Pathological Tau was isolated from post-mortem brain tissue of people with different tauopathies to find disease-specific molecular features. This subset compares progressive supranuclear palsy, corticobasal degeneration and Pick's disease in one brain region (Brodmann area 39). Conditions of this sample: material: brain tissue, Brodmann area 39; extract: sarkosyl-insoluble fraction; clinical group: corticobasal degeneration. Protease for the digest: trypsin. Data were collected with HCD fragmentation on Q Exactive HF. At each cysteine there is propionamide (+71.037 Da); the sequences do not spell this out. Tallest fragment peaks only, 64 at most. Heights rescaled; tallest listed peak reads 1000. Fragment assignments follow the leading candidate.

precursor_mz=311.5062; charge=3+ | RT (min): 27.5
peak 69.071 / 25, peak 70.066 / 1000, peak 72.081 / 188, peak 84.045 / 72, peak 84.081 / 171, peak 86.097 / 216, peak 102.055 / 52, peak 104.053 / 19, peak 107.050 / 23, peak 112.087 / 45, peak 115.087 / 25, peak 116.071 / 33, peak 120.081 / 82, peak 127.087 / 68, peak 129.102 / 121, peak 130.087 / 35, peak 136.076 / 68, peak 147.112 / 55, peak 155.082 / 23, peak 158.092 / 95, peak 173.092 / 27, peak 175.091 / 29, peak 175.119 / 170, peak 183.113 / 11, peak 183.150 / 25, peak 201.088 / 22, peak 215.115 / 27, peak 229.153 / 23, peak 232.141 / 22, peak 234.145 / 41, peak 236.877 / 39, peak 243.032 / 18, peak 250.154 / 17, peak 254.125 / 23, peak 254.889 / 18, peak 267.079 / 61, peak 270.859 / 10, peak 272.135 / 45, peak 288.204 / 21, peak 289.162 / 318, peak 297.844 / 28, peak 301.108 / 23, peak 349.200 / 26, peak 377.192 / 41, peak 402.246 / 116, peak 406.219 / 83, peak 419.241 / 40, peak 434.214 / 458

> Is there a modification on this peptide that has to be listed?
Modifications to report: none.

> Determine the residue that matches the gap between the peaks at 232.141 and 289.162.
A residue mass of 57.021, that of glycine (G), matches the observed gap of 57.021.

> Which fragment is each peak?
m/z 175.119: y1
m/z 232.141: y2
m/z 289.162: y3
m/z 402.246: y4
m/z 250.154: y5 2+
m/z 377.192: b3
m/z 434.214: b4
m/z 158.092: y1-NH3
m/z 215.115: y2-NH3
m/z 272.135: y3-NH3
m/z 349.200: a3
m/z 406.219: a4
m/z 127.087: internal-GP-CO
m/z 155.082: internal-GP
m/z 70.066: immonium P
m/z 86.097: immonium L/I
m/z 112.087: immonium R-NH3
m/z 136.076: immonium Y

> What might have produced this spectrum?
  RGYGPLGGR (99%)

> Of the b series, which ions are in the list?
b3 and b4.